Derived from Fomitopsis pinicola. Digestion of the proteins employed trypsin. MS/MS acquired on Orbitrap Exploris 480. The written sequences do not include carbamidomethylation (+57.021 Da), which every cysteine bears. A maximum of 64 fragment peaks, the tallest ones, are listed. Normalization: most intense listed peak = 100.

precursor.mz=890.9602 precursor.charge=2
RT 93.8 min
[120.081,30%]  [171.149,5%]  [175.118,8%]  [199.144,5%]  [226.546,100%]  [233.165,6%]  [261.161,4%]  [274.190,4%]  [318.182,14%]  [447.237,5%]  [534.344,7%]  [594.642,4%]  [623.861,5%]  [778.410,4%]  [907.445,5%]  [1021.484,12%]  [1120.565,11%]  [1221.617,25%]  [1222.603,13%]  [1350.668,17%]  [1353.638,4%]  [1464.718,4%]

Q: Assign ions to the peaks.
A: 175.118 = y1, 274.190 = y2, 534.344 = y4, 778.410 = y6, 907.445 = y7, 1021.484 = y8, 1120.565 = y9, 1221.617 = y10, 1350.668 = y11, 318.182 = b3, 233.165 = internal-FL-CO, 261.161 = internal-FL, 120.081 = F immonium

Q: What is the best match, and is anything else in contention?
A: LGFLETVNEEDIFVR (prob. 0.99)

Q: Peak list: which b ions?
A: b3.

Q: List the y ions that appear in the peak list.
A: y1, y2, y4, y6, y7, y8, y9, y10 and y11.

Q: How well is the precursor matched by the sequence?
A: The error is +0.9 ppm relative to the theoretical m/z of 890.9594.